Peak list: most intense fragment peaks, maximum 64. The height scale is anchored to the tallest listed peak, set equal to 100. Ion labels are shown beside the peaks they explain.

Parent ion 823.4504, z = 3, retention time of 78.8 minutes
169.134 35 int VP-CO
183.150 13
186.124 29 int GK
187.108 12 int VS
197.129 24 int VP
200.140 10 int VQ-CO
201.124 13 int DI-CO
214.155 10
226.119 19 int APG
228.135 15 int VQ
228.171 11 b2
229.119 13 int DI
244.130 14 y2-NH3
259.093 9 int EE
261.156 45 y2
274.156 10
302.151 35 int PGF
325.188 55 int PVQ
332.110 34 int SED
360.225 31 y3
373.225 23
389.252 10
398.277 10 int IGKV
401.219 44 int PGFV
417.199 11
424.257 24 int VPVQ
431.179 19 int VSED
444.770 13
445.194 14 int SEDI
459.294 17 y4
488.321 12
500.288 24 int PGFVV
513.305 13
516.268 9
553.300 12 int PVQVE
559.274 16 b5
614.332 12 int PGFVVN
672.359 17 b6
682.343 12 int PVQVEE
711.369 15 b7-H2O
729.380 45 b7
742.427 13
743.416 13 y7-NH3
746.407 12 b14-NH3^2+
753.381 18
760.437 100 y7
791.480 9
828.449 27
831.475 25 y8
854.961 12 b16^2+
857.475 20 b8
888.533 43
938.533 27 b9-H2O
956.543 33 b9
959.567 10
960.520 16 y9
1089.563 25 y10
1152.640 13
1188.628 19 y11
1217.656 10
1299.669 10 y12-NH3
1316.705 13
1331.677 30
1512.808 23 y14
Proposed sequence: KVSEDIGKVPVQVEEAPGFVVNK
P(correct): 0.99
Mods: none
Error: -1.2 ppm
Explained intensity: 77%
Protein: 3-hydroxyacyl-CoA dehydrogenase, NAD binding domain protein (hbd, D5RAC0)
Precursor neutral mass: 2467.329 Da
Stretches of unproven order: K1-V2, S3-D5, P10-Q12, P17-F19, N22-K23

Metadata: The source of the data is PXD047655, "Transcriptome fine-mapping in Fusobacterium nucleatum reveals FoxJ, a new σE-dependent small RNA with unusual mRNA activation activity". Sample: Fusobacterium nucleatum subsp. nucleatum ATCC 23726. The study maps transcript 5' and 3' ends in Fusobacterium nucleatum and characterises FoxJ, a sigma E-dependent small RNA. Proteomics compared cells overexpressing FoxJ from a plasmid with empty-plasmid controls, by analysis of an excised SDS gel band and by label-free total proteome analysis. Experimental condition: strain: ATCC 23726; material: cells; genome: NZ_CP028109.1. Proteins were cut into peptides with trypsin. Instrument: Orbitrap Fusion (fragmentation by HCD).